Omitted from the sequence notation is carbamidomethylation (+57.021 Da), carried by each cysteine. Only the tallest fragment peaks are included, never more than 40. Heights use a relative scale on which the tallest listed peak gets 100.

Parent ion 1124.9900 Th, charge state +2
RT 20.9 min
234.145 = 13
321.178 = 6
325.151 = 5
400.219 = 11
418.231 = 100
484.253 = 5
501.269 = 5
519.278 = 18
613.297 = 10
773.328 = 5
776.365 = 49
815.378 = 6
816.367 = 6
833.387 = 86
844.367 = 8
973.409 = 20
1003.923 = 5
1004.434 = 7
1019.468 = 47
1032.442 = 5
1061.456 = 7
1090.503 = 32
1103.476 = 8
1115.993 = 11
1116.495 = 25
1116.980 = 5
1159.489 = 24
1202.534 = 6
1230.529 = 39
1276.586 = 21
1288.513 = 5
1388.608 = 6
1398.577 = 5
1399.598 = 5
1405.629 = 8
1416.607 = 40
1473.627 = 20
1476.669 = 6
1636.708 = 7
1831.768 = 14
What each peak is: 234.15: y2 +SK, 321.18: y3 +S, 418.23: y4 +P, 519.28: y5 +T, 776.37: y7 +PC, 833.39: y8 +G, 1019.47: y9 +W, 1090.50: y10 +A, 1276.59: y11 +W, 1405.63: y12 +E, 1476.67: y13 +A, 1636.71: y14 +C, 1003.92: y18++, 1032.44: y19++ +G, 484.25: b6, 613.30: b7 +E, 773.33: b8 +C, 844.37: b9 +A, 973.41: b10 +E, 1159.49: b11 +W, 1230.53: b12 +A, 1416.61: b13 +W, 1473.63: b14 +G, 1831.77: b17 +PCT, 400.22: y4-H2O, 501.27: y5-H2O, 815.38: y8-H2O, 816.37: y8-NH3, 1388.61: y12-NH3, 1202.53: a12, 1115.99: prec-H2O++, 1116.50: prec-H2O++ isotope
Putative peptide: KGGPGSECAEWAWGPCTPSSK - 99%
PTMs: only the fixed ones; Molecular formula: C96H141N27O32S2; Calculated mass: 2247.9677 Da; Matched intensity: 94%; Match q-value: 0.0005; Protein: Midkine (MDK, P21741); Protein positions: 30-50; Species: Homo sapiens; Observed mass: 2247.965 Da; Order not fixed by the main ion series: K1-G2, P4-S6, P15-C16, S20-K21

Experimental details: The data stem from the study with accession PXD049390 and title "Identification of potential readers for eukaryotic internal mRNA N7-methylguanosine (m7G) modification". The sample comes from Homo sapiens. Experimental condition: strain: HepG2; material: cell lysate; extract: biotinylated RNA probe streptavidin pull-down; fraction: gel band 09. The sample was digested using trypsin. The measurements were made on Orbitrap Fusion Lumos.